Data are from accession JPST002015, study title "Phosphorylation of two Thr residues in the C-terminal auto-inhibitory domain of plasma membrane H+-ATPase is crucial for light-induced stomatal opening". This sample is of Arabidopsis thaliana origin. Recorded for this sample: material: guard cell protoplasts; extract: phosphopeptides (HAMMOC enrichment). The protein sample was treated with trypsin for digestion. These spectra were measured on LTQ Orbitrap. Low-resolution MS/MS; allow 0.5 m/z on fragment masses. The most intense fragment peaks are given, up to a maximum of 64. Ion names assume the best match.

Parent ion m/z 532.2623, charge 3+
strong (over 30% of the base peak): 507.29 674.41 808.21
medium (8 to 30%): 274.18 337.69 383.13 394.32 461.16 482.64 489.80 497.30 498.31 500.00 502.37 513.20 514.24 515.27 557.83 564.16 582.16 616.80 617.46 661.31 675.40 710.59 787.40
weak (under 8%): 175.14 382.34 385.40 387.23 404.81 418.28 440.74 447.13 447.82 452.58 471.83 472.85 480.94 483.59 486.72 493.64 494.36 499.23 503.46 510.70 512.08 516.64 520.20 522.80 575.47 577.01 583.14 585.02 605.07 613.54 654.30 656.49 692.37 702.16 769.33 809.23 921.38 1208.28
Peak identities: y1 +R (175.14); y2 +V (274.18); y3 +I (387.23); y4 +D (502.37); y5 +D (617.46); y6 +G (674.41); y6 2+ (337.69); y7 +I (787.40); y7 2+ (394.32); y9 2+ +PE (507.29); y10 2+ +T (557.83); b5 (582.16); b7 +PE (808.21); b7 2+ (404.81); b8 +I (921.38); b8 2+ (461.16); b9 2+ +G (489.80); b4-H3PO4 (383.13); b5-H2O (564.16); b9-H3PO4 2+ (440.74); b10-H3PO4 2+ or y9-H2O 2+ (498.31); b12 2+ or b6-H2O (661.31); p-H3PO4 3+ (500.00); y4 M+1 (503.46); b5 M+1 (583.14); y6 M+1 (675.40); b7 M+1 (809.23)
Peptide: S(ph)ISITPEIGDDIVR, 70% or SIS(ph)ITPEIGDDIVR, 25%
Observed mass: 1593.765 Da